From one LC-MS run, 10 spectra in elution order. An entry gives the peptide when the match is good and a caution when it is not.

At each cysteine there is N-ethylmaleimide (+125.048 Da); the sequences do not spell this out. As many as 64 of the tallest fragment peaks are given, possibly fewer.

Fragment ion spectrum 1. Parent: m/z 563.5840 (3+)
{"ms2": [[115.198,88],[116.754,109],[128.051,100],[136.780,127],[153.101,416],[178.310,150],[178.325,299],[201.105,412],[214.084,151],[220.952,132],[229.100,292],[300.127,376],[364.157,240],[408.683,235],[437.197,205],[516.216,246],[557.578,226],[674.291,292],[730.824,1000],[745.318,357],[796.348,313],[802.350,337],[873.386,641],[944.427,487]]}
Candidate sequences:
#1 PMSEATQAAQDM(+15.99)HAGK: 70%
#2 PMSEATQAAQDMH(+15.99)AGK: 20%
Too few site-determining ions to place the modification firmly.
Assignments (top candidate):
a2	201.105
b2	229.100
y8(2+)	437.197
b5	516.216
prec-H2O(3+)	557.578
y6	674.291
y14(2+)	730.824
b7	745.318
y15(2+)	796.348
y7	802.350
y8	873.386
y9	944.427

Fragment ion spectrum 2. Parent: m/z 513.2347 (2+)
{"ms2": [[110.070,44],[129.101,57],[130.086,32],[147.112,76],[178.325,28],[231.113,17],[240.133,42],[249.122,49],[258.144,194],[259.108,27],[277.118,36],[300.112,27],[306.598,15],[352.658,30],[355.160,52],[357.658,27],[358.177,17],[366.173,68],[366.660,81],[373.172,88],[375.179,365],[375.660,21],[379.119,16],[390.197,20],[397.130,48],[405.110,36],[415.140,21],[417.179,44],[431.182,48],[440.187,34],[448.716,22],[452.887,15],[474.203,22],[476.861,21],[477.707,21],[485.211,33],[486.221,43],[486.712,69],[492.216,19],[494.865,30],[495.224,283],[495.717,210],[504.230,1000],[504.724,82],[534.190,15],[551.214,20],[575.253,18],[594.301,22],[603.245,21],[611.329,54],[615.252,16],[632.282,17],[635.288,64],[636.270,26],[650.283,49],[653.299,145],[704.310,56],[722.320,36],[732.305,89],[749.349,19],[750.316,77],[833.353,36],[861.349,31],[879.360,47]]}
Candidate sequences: not identified

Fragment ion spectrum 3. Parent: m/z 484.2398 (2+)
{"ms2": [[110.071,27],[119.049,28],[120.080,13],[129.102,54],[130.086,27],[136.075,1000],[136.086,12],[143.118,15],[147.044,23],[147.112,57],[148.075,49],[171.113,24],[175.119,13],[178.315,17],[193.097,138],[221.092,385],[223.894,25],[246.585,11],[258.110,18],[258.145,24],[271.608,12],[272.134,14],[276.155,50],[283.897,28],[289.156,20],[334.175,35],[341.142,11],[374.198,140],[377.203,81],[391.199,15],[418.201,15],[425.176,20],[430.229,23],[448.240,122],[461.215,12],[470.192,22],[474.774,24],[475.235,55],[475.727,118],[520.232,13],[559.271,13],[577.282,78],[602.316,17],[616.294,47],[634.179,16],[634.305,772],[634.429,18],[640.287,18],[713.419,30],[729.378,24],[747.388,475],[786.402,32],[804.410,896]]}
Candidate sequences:
#1 YGLGEATEK: 99%
Modified residues: none
Matched intensity: 90%
Residues the ladder does not order: none
Assignments:
y1-H2O	129.102
y1-NH3	130.086
imm(Y)	136.075
internal GL-CO	143.118
y1	147.112
internal GL	171.113
a2	193.097
b2	221.092
internal GEA	258.110
y2-H2O	258.145
y2	276.155
b3	334.175
y7(2+)	374.198
y3	377.203
b4	391.199
y4-H2O	430.229
y4	448.240
prec-H2O(2+)	475.235
prec-NH3(2+)	475.727
y5-H2O	559.271
y5	577.282
y6-H2O	616.294
y6	634.305
y7-H2O	729.378
y7	747.388
y8-H2O	786.402
y8	804.410

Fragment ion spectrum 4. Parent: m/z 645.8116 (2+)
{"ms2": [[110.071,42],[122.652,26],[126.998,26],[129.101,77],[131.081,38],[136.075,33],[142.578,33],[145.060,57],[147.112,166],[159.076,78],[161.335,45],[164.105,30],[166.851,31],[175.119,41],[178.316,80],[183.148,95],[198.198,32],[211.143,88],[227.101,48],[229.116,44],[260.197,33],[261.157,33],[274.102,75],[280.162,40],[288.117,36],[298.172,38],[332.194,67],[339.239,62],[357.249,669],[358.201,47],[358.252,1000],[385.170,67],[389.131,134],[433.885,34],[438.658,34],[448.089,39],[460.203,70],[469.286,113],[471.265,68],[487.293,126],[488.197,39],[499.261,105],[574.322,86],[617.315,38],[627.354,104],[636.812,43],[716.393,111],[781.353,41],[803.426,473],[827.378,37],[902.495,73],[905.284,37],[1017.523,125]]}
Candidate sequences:
#1 SGEDVSAALEANK: 99%
Modified residues: none
Matched intensity: 33%
Residues the ladder does not order: S1-G2, L9-E10
Assignments:
y1-H2O	129.101
b2	145.060
y1	147.112
y2	261.157
b3	274.102
y3	332.194
b4	389.131
a5	460.203
b5	488.197
y5	574.322
y6-H2O	627.354
prec-H2O(2+)	636.812
y7	716.393
y8	803.426
y9	902.495
y10	1017.523

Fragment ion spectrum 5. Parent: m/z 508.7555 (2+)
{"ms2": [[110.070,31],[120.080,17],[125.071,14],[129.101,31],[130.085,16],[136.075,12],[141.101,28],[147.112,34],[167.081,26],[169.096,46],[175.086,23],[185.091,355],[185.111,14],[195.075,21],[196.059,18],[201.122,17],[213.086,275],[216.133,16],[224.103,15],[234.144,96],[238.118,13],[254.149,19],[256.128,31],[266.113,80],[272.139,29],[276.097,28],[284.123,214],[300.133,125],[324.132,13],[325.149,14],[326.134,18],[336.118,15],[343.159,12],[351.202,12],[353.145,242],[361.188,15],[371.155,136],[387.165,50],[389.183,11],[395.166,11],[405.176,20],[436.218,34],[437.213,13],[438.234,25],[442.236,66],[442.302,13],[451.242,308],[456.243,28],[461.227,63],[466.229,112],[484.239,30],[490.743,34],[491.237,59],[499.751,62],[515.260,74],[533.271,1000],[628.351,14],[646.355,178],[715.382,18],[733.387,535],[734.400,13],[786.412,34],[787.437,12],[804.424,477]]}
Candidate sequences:
#1 DPASIPW(+15.99)SK: 75%
Assignments:
y1-H2O	129.101
y1-NH3	130.085
internal PA-CO	141.101
y1	147.112
internal PA	169.096
a2	185.091
b2-H2O	195.075
internal SI	201.122
b2	213.086
y2-H2O	216.133
y2	234.144
a3	256.128
b3-H2O	266.113
internal PW(+15.99)-CO	272.139
b3	284.123
internal PW(+15.99)	300.133
a4	343.159
b4-H2O	353.145
b4	371.155
internal PW(+15.99)S	387.165
y3	436.218
y8-H2O(2+)	442.236
y8(2+)	451.242
a5	456.243
b5-H2O	466.229
b5	484.239
prec-H2O(2+)	499.751
y4-H2O	515.260
y4	533.271
y5	646.355
y6-H2O	715.382
y6	733.387
y7-H2O	786.412
y7	804.424

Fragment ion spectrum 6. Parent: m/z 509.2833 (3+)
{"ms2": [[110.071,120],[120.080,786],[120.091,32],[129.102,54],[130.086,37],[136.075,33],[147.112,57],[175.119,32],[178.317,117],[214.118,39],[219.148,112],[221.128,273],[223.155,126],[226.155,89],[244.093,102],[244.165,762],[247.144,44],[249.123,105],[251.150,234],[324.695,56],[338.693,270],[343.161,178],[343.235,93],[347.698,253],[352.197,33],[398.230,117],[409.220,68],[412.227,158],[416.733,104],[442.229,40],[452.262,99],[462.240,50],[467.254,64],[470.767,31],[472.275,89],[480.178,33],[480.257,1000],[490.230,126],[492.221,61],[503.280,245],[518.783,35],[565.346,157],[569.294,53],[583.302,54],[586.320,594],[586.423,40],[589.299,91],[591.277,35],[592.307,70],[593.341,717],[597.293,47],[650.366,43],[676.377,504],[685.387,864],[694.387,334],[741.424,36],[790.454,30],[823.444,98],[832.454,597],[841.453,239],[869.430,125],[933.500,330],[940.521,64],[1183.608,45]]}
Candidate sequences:
#1 HITGAITFVNEVPK: 99%
Modified residues: none
Matched intensity: 92%
Residues the ladder does not order: H1-I2
Assignments:
imm(H)	110.071
imm(F)	120.080
y1-H2O	129.102
y1-NH3	130.086
y1	147.112
internal VN	214.118
internal FV-CO	219.148
internal TF-CO	221.128
a2	223.155
y2-H2O	226.155
internal NE	244.093
y2	244.165
internal FV	247.144
internal TF	249.123
b2	251.150
b7-H2O(2+)	338.693
internal VNE	343.161
y3	343.235
b7(2+)	347.698
b3	352.197
b4	409.220
b8-H2O(2+)	412.227
y7(2+)	416.733
internal VNEV	442.229
a5	452.262
b5-H2O	462.240
y8(2+)	467.254
b9(2+)	470.767
y4	472.275
b5	480.257
internal FVNE	490.230
prec-H2O(3+)	503.280
b10-H2O(2+)	518.783
a6	565.346
y5-NH3	569.294
b11-H2O(2+)	583.302
y5	586.320
b11(2+)	592.307
b6	593.341
b7-H2O	676.377
y6	685.387
b7	694.387
b8-H2O	823.444
y7	832.454
b8	841.453
y8	933.500
b9	940.521
b11	1183.608

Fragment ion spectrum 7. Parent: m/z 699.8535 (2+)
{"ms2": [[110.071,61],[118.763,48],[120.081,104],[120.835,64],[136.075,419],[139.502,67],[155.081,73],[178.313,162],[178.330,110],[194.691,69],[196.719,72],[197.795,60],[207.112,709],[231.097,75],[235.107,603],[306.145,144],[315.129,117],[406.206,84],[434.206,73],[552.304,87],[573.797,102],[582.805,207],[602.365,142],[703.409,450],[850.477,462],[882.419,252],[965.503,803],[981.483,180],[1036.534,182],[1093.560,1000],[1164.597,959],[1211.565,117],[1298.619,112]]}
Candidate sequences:
#1 AYAGADFTNSLLR: 99%
Modified residues: none
Matched intensity: 80%
Residues the ladder does not order: A1-Y2, N9-R13
Assignments:
imm(F)	120.081
imm(Y)	136.075
a2	207.112
b2	235.107
b3	306.145
internal AGAD	315.129
a5	406.206
b5	434.206
y11-H2O(2+)	573.797
y11(2+)	582.805
y5	602.365
y6	703.409
y7	850.477
y8	965.503
y9	1036.534
y10	1093.560
y11	1164.597

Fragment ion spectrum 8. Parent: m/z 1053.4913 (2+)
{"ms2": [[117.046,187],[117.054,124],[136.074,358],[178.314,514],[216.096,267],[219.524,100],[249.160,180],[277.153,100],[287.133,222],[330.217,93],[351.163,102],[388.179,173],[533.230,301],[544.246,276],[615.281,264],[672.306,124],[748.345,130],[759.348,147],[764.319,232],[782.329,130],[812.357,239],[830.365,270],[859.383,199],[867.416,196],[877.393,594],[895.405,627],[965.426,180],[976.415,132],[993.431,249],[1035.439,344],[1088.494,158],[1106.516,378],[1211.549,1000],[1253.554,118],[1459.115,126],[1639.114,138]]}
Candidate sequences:
#1 SQATYSSGLPNFGQAGSAYLS: 90%
Modified residues: none
Matched intensity: 60%
Residues the ladder does not order: S1-Q2, Y5-G8, P10-N11, G13-S21
Assignments:
imm(Y)	136.074
b2	216.096
internal YL	277.153
b3	287.133
b4	388.179
b5-H2O	533.230
internal PNFGQ	544.246
internal PNFGQA	615.281
b8-H2O	764.319
b8	782.329
a9	867.416
b9-H2O	877.393
b9	895.405
b11-H2O	1088.494
b11	1106.516
y12	1211.549
b12	1253.554

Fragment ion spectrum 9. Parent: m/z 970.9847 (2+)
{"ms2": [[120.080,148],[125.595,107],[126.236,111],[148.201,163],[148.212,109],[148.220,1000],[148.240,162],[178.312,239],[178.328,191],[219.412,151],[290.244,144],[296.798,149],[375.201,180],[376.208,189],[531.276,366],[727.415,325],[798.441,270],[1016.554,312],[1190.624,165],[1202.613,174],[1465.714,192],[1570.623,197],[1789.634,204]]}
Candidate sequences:
#1 VLTFDYGEFAPVAPEGTK: 60%
Assignments:
imm(F)	120.080
y5	531.276
y8	798.441
y10	1016.554
y12	1202.613

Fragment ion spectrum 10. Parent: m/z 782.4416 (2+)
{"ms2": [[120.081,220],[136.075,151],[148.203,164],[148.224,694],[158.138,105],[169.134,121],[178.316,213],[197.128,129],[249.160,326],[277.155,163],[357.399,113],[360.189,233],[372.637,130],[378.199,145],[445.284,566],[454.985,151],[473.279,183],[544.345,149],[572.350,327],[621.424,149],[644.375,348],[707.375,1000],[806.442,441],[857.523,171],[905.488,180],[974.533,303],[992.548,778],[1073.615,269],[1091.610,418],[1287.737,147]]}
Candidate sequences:
#1 LYT(-18.01)LVSVVPTTNFK: 30%
Assignments:
imm(F)	120.081
imm(Y)	136.075
internal T(-18.01)L-CO	169.134
internal T(-18.01)L	197.128
a2	249.160
b2	277.155
b3	360.189
a4	445.284
b4	473.279
b5	572.350
y12(2+)	644.375
y6	707.375
y7	806.442
b8	857.523
y9-H2O	974.533
y9	992.548
y10-H2O	1073.615
y10	1091.610
y12	1287.737

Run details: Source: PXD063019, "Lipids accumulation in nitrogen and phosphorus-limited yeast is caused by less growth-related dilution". The study covers Yarrowia lipolytica and Rhodotorula toruloides. Experimental condition: strain: IFO0880; material: cells; method: label-free data-dependent acquisition, Orbitrap Fusion Lumos. The peptides come from proteins digested with trypsin. Dissociation method: HCD.